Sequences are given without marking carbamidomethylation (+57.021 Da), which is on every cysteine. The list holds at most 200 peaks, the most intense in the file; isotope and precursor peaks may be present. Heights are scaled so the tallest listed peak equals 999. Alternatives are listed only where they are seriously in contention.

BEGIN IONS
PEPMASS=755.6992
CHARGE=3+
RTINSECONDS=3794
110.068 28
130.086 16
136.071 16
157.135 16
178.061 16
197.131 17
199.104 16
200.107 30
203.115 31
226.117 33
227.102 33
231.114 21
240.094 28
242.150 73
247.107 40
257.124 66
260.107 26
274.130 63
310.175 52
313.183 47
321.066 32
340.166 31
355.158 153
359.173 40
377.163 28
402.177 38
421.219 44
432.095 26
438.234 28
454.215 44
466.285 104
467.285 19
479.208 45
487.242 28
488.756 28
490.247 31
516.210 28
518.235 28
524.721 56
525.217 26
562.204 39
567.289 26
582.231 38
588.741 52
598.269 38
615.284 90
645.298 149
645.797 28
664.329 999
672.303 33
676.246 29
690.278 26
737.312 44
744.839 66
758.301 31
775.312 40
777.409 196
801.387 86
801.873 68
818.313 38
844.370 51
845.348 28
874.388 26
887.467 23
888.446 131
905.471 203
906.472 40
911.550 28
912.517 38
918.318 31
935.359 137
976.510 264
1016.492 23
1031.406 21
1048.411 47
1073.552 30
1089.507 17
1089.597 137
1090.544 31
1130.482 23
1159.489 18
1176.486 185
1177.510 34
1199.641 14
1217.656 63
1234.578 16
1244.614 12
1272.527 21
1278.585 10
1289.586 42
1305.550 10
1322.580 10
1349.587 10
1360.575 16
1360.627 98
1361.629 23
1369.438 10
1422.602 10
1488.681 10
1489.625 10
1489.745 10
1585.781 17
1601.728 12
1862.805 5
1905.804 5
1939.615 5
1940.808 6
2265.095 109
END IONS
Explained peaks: 310.175 y2 | 438.234 y3 | 567.289 y4 | 664.329 y5 | 777.409 y6 | 905.471 y7 | 976.510 y8 | 488.756 y8^2 | 1089.597 y9 | 1217.656 y10 | 231.114 b2 | 359.173 b3 | 487.242 b4 | 615.284 b5 | 775.312 b6 | 935.359 b7 | 1176.486 b9 | 1289.586 b10 | 1360.627 b11 | 1488.681 b12 | 1601.728 b13 | 130.086 y1-NH3 | 887.467 y7-H2O | 888.446 y7-NH3 | 1199.641 y10-H2O | 598.269 b5-NH3 | 758.301 b6-NH3 | 918.318 b7-NH3 | 1031.406 b8-NH3 | 1159.489 b9-NH3 | 1272.527 b10-NH3 | 227.102 PE internal | 242.150 LQ internal | 257.124 QQ internal | 260.107 MQ internal | 321.066 CC internal | 355.158 PEQ internal | 402.177 CLQ internal | 906.472 y7 isotope | 1361.629 b11 isotope
Putative peptide: VMQQQCCLQLAQIPEQYK
Reliability: very strong
Molecular formula: C96H157N27O30S3 | Calculated monoisotopic mass: 2264.0752 Da | Mass error: +0.3 ppm | Share of listed intensity explained: 61% | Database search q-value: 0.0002 | Precursor neutral mass: 2264.076 Da

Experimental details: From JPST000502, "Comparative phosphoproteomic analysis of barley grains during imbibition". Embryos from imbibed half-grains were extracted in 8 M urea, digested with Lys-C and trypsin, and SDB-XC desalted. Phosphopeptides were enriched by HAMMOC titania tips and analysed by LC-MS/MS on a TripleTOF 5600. Experimental condition: organism: Hordeum vulgare; strain: Golden Promise; material: embryo; extract: phosphopeptide enrichment (HAMMOC, titania). Digestion protease: trypsin. Which instrument? TripleTOF 5600.